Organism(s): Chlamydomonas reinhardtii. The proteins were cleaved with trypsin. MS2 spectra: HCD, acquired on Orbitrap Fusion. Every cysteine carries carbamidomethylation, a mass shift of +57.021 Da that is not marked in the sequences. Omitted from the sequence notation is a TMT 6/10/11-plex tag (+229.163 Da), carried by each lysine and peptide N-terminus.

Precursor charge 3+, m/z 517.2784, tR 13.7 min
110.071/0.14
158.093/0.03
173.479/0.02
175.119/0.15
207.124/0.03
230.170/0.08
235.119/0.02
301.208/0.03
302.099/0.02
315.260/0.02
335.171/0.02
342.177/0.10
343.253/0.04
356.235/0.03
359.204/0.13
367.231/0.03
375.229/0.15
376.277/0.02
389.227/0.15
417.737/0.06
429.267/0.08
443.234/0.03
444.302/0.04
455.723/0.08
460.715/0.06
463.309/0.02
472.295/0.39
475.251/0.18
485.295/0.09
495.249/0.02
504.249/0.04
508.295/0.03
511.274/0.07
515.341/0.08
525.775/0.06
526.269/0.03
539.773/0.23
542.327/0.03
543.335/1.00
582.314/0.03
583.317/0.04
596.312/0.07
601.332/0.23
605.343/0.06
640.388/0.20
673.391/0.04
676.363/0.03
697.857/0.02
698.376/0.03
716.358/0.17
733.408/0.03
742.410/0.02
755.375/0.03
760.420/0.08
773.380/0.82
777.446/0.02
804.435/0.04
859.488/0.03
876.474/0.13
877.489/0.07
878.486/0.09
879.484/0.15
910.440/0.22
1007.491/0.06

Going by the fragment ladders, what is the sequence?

The precursor at m/z 517.2784, charge 3+, has a neutral mass of 1548.813 Da.

From the C-terminus, the y series, with water plus one proton (19.018) as its origin:
y1 175.119: +156.101 = R
y3 359.204: +184.085 = a gap, perhaps P + S
y5 601.332: +242.128 = a gap, perhaps E + L/I
y6 716.358: +115.026 = D
y7 773.380: +57.022 = G
y8 910.440: +137.060 = H
y9 1007.491: +97.051 = P
Step from the final y ion to the whole peptide (MH+): 542.33 = a gap, left open

The b series is read from the N-terminus and starts from a proton (1.007):
b1 343.253: +342.246 = L/I with the terminal +229.16
b2 472.295: +129.042 = E
b3 543.335: +71.040 = A
b4 640.388: +97.053 = P
b5 777.446: +137.058 = H

From these steps alone: LEAPHGD<242.128><184.085>R. Each L may be isoleucine.

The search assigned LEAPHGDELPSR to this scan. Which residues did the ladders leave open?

EL weighs 242.127, for the gap of 242.128.
PS weighs 184.085, for the gap of 184.085.
Calculated mass 1548.810 Da; observed 1548.813 Da.

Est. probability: 99%
Fragment matches: 110.071 -> H immonium, 158.093 -> y1-NH3, 175.119 -> y1, 207.124 -> internal-PH-CO, 230.170 -> cleaved tag, 235.119 -> internal-PH, 302.099 -> internal-GDE, 315.260 -> a1, 342.177 -> y3-NH3, 343.253 -> b1, 359.204 -> y3, 389.227 -> b5++, 417.737 -> b6++, 444.302 -> a2, 455.723 -> y8++, 472.295 -> b2, 475.251 -> b7++, 495.249 -> y9-H2O++, 504.249 -> y9++, 511.274 -> p-H2O+++, 515.341 -> a3, 539.773 -> b8++, 543.335 -> b3, 583.317 -> y5-H2O, 596.312 -> b9++, 601.332 -> y5, 640.388 -> b4, 716.358 -> y6, 755.375 -> y7-H2O, 773.380 -> y7, 777.446 -> b5, 910.440 -> y8, 1007.491 -> y9